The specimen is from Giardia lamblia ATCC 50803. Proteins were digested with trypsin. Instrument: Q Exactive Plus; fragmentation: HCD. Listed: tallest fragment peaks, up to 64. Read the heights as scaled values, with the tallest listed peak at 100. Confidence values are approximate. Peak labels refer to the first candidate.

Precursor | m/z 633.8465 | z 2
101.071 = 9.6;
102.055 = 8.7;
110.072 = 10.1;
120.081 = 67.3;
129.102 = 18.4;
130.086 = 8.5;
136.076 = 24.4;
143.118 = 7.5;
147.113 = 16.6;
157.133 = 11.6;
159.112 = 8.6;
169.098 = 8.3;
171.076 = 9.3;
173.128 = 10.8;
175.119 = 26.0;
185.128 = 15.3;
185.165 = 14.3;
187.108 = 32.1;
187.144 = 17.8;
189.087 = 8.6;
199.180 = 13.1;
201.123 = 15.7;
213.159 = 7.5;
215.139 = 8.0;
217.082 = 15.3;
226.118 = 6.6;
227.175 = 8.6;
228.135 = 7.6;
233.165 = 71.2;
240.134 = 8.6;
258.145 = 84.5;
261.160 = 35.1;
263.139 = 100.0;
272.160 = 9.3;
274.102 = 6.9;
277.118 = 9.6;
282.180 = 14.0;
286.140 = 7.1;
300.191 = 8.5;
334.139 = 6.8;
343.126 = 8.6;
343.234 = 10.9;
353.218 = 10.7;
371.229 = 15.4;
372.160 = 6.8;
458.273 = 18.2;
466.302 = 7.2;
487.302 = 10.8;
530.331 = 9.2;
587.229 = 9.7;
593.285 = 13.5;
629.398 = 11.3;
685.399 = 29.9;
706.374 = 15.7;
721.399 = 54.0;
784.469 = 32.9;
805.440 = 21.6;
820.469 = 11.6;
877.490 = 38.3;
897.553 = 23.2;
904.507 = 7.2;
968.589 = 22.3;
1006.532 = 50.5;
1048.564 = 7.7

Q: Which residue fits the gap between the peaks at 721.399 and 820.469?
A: The gap equals 99.070 and corresponds to valine (V), which has a residue mass of 99.068.

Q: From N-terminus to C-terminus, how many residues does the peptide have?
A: Length: 11 residues.

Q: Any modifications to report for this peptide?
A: Negative.

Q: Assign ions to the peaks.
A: 101.071 -> imm(Q), 102.055 -> imm(E), 120.081 -> imm(F), 175.119 -> y1, 233.165 -> a2, 261.160 -> b2, 286.140 -> internal EGV, 334.139 -> internal FEG, 487.302 -> y4, 721.399 -> y6, 820.469 -> y7, 877.490 -> y8, 1006.532 -> y9

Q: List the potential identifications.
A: {"LFEGVSFAQIR": "firm"}
Probably mixed in: VSIALVNLPSVR, charge 2, m/z 634.39; its peaks: 187.108 -> b2, 300.191 -> b3, 371.229 -> b4, 458.273 -> y4, 685.399 -> y6, 784.469 -> y7, 897.553 -> y8, 968.589 -> y9